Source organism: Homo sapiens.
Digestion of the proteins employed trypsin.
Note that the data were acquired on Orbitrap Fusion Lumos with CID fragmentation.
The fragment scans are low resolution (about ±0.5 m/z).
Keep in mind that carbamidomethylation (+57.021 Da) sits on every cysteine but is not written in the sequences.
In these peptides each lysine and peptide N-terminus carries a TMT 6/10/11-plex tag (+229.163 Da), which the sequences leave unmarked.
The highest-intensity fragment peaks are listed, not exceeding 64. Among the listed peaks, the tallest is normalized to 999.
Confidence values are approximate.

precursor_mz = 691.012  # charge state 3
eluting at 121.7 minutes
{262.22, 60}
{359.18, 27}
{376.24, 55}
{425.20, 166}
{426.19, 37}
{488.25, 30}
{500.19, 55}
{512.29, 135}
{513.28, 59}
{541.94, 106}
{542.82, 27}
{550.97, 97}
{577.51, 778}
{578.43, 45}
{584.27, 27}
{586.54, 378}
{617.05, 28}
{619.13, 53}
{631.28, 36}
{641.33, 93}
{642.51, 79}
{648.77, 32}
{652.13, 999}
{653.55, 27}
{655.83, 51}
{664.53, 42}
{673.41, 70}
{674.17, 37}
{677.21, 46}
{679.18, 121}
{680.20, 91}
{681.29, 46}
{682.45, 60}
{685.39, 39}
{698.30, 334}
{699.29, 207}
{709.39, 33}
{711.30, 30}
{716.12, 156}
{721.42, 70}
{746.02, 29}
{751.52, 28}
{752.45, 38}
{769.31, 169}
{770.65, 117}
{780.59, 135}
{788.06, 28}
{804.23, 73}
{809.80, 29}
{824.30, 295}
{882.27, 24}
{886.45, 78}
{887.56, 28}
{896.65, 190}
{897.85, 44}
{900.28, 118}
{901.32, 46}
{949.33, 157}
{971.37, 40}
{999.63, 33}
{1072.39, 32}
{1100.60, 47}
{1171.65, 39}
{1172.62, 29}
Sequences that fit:
* DLLDAELTAMAGESYSR | 99%
Mods: only the fixed ones | Calculated monoisotopic mass: 2070.0142 Da | Source protein: Serine/threonine-protein kinase mTOR (MTOR, P42345) | Observed mass: 2070.014 Da
Ions assigned:
y2 262.22
y3 425.20
y3 M+1 426.19
y4 512.29
y4 M+1 513.28
b8-H2O++ 541.94
b8++ 550.97
b9-H2O++ 577.51
b9++ 586.54
y5 641.33
b10++ 652.13
y6 698.30
b12++ 716.12
y7 769.31
b13++ 780.59
b14++ 824.30
b6 886.45
b6 M+1 887.56
b15-H2O++ 896.65
y8 900.28
y8 M+1 901.32
b16++ 949.33
y9 971.37
b7 999.63
y10 1072.39
b8 1100.60
b9 1171.65
b9 M+1 1172.62